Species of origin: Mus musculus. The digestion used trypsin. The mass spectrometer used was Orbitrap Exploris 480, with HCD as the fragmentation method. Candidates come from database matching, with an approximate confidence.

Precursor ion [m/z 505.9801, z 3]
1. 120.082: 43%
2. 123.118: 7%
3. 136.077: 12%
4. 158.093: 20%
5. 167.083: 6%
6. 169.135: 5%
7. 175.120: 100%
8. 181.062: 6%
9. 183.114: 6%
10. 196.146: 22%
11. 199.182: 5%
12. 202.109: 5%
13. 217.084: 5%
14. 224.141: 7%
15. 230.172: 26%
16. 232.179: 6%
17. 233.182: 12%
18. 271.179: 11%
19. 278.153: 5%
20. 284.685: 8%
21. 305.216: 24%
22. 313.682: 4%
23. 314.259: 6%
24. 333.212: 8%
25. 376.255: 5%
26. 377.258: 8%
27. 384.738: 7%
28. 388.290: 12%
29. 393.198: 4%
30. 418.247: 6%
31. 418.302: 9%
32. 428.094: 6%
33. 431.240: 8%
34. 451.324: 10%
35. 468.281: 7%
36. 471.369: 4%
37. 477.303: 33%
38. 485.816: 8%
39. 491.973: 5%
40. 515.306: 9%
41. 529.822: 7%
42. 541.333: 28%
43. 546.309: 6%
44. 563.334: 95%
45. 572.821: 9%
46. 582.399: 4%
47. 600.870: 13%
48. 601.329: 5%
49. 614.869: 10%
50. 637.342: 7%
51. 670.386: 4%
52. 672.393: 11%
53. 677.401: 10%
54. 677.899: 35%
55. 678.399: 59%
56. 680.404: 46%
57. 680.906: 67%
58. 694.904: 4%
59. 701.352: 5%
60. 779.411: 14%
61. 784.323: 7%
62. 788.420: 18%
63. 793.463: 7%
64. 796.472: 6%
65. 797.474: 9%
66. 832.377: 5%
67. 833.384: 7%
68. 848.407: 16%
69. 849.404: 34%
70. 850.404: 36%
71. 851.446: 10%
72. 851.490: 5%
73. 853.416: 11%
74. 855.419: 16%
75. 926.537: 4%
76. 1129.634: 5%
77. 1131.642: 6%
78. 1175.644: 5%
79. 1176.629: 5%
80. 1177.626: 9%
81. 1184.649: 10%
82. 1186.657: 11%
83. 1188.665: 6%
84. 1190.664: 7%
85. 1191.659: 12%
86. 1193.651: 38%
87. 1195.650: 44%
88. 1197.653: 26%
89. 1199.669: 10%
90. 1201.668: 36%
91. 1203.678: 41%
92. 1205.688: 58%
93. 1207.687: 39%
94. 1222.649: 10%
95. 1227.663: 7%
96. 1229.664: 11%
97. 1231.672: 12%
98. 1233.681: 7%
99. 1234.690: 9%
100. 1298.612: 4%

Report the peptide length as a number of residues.
Its length is 7 residues.

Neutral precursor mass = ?
1514.918 Da [(m/z − 1.00728) × 3].

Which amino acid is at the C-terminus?
Arginine, R.

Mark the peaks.
175.120 y1, 563.334 y4, 779.411 y6, 477.303 b3 2+, 541.333 b4 2+, 614.869 b5 2+, 158.093 y1-NH3, 271.179 y2-NH3, 418.247 y3-NH3, 546.309 y4-NH3, 120.082 imm(F), 305.216 whole tag

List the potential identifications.
1. [TMTpro]-K[TMTpro]TDQFLR	0.95